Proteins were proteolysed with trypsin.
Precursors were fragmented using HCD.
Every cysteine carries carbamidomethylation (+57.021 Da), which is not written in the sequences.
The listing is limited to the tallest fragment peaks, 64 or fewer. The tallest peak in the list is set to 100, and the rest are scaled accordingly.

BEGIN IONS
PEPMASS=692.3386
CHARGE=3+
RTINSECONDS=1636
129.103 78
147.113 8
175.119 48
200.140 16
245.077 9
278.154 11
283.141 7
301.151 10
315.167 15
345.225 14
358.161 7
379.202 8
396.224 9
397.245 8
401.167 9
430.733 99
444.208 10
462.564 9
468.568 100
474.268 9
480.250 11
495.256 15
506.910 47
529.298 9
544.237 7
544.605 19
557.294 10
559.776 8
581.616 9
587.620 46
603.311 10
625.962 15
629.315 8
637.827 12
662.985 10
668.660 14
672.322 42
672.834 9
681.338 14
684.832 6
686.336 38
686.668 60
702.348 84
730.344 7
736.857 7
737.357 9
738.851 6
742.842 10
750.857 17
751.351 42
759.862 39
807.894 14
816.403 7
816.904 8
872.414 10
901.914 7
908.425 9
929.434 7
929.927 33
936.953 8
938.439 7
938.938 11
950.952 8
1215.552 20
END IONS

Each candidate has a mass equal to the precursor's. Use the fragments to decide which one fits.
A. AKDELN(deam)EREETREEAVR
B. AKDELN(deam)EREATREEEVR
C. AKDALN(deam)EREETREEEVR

A, namely AKDELN(deam)EREETREEAVR. The b and y ion matches total 20 for A, 14 for B and 5 for C.

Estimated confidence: 0.99
Annotated peaks: 175.119: y1, 345.225: y3, 474.268: y4, 603.311: y5, 430.733: y7^2, 495.256: y8^2, 559.776: y9^2, 637.827: y10^2, 702.348: y11^2, 759.862: y12^2, 816.403: y13^2, 587.620: y14^3, 938.439: y15^2, 625.962: y15^3, 668.660: y16^3, 200.140: b2, 315.167: b3, 444.208: b4, 557.294: b5, 672.322: b6, 1215.552: b10, 736.857: b12^2, 950.952: b16^2, 629.315: y10-17^2, 750.857: y12-18^2, 751.351: y12-17^2, 807.894: y13-17^2, 872.414: y14-17^2, 929.434: y15-18^2, 929.927: y15-17^2, 529.298: a5, 686.336: precursor-18^3, 686.668: precursor-17^3, 245.077: internal DE, 358.161: internal DEL, 544.237: internal EREE, 737.357: b12^2+i, 816.904: y13^2+i, 938.938: y15^2+i